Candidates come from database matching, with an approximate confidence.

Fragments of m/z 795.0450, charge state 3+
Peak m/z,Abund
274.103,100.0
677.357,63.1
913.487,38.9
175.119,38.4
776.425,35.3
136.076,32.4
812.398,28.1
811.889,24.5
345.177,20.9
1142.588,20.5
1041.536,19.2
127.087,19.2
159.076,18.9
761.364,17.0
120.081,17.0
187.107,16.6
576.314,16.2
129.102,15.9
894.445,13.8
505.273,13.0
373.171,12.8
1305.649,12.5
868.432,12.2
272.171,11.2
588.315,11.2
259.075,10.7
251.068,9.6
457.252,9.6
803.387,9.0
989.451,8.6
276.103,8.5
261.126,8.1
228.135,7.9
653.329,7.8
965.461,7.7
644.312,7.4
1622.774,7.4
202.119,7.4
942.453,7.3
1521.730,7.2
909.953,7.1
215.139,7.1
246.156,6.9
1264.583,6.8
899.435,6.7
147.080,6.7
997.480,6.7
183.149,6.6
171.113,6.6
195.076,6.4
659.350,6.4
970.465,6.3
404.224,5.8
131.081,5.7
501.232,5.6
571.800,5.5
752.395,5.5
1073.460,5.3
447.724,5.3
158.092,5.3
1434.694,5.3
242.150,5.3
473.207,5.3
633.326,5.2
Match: TGDVQM[Oxidation]LTSEYTQHVTATGTAR
Confidence in the match: very high, 99%
Not ruled out: none
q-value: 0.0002
From protein: Cullin-5 (PTSG_08035, F2UHT5)
Position in protein: 410-431
Stretches of unproven order: G19-T20
Fragment annotation: a2 at 131.081, immonium Y at 136.076, y1-NH3 at 158.092, b2 at 159.076, y1 at 175.119, int LT at 215.139, int VQ at 228.135, y2 at 246.156, int M[Oxidation]L at 261.126, b3 at 274.103, int QM[Oxidation] at 276.103, a4 at 345.177, b4 at 373.171, y4 at 404.224, y9^2 at 457.252, b5 at 501.232, y5 at 505.273, y11^2 at 571.800, y6 at 576.314, y12^2 at 653.329, y7-H2O at 659.350, y7 at 677.357, y21^3 at 761.364, y8 at 776.425, y15-NH3^2 at 803.387, y15^2 at 811.889, y15^2 13C at 812.398, y16^2 at 868.432, y9 at 913.487, y10 at 1041.536, y11 at 1142.588, y12 at 1305.649, y13 at 1434.694, y14 at 1521.730, y15 at 1622.774

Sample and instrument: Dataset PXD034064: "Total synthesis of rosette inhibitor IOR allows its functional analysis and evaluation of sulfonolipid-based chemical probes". Proteolysis: trypsin.